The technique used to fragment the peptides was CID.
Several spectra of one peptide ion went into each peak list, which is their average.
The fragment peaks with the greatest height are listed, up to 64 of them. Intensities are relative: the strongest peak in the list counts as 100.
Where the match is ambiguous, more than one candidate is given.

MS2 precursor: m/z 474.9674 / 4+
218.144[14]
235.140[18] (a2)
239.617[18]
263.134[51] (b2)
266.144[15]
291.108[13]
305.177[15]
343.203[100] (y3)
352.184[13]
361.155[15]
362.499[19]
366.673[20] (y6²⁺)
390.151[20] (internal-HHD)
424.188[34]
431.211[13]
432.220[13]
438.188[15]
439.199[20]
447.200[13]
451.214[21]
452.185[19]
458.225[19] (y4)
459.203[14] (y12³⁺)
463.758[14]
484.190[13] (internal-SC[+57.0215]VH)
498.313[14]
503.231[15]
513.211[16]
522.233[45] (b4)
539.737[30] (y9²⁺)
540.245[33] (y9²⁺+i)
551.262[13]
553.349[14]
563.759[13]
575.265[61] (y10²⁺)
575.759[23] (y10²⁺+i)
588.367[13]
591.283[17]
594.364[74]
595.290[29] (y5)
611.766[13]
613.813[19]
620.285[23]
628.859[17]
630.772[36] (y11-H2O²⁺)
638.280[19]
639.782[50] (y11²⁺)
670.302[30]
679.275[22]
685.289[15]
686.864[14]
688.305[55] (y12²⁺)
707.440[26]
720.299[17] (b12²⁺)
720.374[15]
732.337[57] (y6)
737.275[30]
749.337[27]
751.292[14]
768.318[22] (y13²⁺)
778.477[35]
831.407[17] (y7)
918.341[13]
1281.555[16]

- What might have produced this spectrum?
  VYVC[+57.0215]PEASC[+57.0215]VHHDPAR, probability 0.99

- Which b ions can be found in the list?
  b2, b4 and b12.